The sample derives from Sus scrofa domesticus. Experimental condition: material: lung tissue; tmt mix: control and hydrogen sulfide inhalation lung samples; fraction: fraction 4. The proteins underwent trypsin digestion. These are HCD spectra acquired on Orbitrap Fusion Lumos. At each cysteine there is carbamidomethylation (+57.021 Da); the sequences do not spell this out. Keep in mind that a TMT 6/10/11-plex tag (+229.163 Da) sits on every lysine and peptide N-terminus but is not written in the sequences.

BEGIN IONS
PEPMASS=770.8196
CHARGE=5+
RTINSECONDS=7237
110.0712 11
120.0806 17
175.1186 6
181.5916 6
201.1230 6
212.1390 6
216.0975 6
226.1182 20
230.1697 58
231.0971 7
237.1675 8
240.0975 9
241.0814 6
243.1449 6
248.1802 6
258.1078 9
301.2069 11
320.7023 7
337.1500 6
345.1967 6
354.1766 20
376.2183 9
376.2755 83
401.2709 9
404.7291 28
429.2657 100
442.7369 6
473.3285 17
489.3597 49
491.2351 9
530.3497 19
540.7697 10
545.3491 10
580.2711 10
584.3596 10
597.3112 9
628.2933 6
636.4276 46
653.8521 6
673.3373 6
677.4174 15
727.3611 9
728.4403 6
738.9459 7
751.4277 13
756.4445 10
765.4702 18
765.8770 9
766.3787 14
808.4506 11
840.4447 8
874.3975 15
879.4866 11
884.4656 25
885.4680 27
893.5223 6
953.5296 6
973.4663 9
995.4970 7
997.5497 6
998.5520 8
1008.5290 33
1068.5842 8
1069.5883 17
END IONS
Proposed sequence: AQPPQGAEPQQPQQHHVLISQVVTEQEFLK (fairly high)
Modified residues: only the fixed ones; Monoisotopic mass: 3849.0579 Da; Mass error: +1.0 ppm; Share of listed intensity explained: 60%; Observed mass: 3849.062 Da; Order taken from the database: P3-Q5, P9-E25
Identified fragments:
110.0712,immonium H
120.0806,immonium F
201.1230,int(IS)
216.0975,int(SQ)
226.1182,int(QP)
230.1697,tag ion
231.0971,int(TE)
240.0975,int(EQ-18)
258.1078,int(EQ)
301.2069,b1
354.1766,int(PQQ)
376.2755,y1
401.2709,a2
429.2657,b2
489.3597,y2
491.2351,int(PQQH)
580.2711,int(PPQGAE)
628.2933,int(PQQHH)
636.4276,y3
727.3611,int(PQQHHV)
751.4277,b5
765.4702,y4
808.4506,b6
879.4866,b7
893.5223,y5
1008.5290,b8